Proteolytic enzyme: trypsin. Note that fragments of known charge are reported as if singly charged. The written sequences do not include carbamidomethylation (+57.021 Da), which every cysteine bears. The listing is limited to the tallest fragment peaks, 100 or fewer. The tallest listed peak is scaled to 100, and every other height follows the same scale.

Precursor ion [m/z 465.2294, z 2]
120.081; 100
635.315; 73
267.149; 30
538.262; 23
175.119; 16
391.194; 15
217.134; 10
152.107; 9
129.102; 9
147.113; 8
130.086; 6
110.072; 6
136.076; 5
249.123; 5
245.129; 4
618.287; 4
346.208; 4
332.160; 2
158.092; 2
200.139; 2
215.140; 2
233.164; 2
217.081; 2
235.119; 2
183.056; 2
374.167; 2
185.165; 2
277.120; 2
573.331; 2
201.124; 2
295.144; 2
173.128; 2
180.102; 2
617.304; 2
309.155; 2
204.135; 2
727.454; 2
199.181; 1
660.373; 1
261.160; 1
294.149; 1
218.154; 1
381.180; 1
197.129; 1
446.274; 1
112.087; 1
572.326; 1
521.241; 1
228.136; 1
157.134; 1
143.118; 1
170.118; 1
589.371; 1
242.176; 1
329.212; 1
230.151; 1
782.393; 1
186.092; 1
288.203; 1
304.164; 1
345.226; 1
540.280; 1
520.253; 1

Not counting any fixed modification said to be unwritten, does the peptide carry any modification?
Modifications to report: none.

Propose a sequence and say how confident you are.
FFPFSER - very high

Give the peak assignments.
175.12 y1, 304.16 y2, 391.19 y3, 538.26 y4, 635.32 y5, 295.14 b2, 158.09 y1-NH3, 374.17 y3-NH3, 520.25 y4-H2O, 521.24 y4-NH3, 617.30 y5-H2O, 618.29 y5-NH3, 309.16 y5-H2O²⁺, 267.15 a2, 217.08 int(SE), 217.13 int(FP-CO), 245.13 int(FP), 332.16 int(PFS), 112.09 immonium R-NH3, 120.08 immonium F

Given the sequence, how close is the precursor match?
Error -0.1 ppm vs. calculated m/z 465.2294.

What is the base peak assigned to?
Ion: immonium F. m/z: 120.081. Corresponds to the immonium ion of phenylalanine.